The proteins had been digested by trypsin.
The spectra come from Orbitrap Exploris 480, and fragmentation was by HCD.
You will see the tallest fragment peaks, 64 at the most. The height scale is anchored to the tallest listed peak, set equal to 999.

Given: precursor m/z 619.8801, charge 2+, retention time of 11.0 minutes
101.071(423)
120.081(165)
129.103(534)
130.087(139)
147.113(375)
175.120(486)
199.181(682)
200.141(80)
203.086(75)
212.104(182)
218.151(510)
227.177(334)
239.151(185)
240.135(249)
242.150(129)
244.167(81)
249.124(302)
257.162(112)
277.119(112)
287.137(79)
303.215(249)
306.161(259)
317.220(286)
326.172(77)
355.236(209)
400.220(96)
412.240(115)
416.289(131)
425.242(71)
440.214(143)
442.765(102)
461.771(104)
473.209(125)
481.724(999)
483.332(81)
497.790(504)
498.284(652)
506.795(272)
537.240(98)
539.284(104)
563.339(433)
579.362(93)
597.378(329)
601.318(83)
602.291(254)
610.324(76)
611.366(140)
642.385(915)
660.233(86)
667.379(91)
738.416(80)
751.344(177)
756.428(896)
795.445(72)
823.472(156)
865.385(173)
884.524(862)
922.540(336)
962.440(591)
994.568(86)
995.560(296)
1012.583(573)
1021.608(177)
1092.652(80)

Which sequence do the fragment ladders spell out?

Precursor m/z 619.8801, charge 2+, neutral mass 1237.746 Da.

y series, C-terminal residue first, counted from water plus a proton (19.018):
y1 147.113: +128.095 = K
y2 218.151: +71.038 = A
y3 317.220: +99.069 = V
y4 416.289: +99.069 = V
y6 642.385: +226.096 = a mass that would fit E + P
y7 756.428: +114.043 = N
y8 884.524: +128.096 = K
y9 1012.583: +128.059 = Q
Gap between the last y ion and the whole peptide (MH+): 226.17 = tentatively L/I + L/I

With a proton (1.007) as the starting point, the b ladder from the N-terminus reads:
b2 227.177: +226.170 = tentatively L/I + L/I
b3 355.236: +128.059 = Q
b4 483.332: +128.096 = K
b5 597.378: +114.046 = N
b7 823.472: +226.094 = a mass that would fit E + P
b8 922.540: +99.068 = V
b9 1021.608: +99.068 = V
b10 1092.652: +71.044 = A
Gap between the last b ion and the whole peptide (MH+, less water): 128.09 = K

Result: (226.170 Da)QKN(226.094 Da)VVAK, incomplete where a mass is shown.

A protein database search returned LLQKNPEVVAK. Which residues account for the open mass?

226.170 Da is LL, whose residues add up to 226.168.
226.094 Da is PE, whose residues add up to 226.095.
The peptide's calculated mass is 1237.739 Da.

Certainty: confident, 99%
Marked peaks: 147.113 = y1, 218.151 = y2, 317.220 = y3, 416.289 = y4, 642.385 = y6, 756.428 = y7, 884.524 = y8, 442.765 = y8^2+, 1012.583 = y9, 506.795 = y9^2+, 563.339 = y10^2+, 227.177 = b2, 355.236 = b3, 483.332 = b4, 597.378 = b5, 823.472 = b7, 412.240 = b7^2+, 922.540 = b8, 461.771 = b8^2+, 1021.608 = b9, 1092.652 = b10, 129.103 = y1-H2O, 130.087 = y1-NH3, 200.141 = y2-H2O, 738.416 = y7-H2O, 994.568 = y9-H2O, 995.560 = y9-NH3, 497.790 = y9-H2O^2+, 498.284 = y9-NH3^2+, 579.362 = b5-H2O, 199.181 = a2, 611.366 = parent-NH3^2+, 212.104 = NP internal, 242.150 = LQ internal, 257.162 = QK internal, 326.172 = PEV internal, 425.242 = PEVV internal, 440.214 = NPEV internal, 101.071 = Imm-Q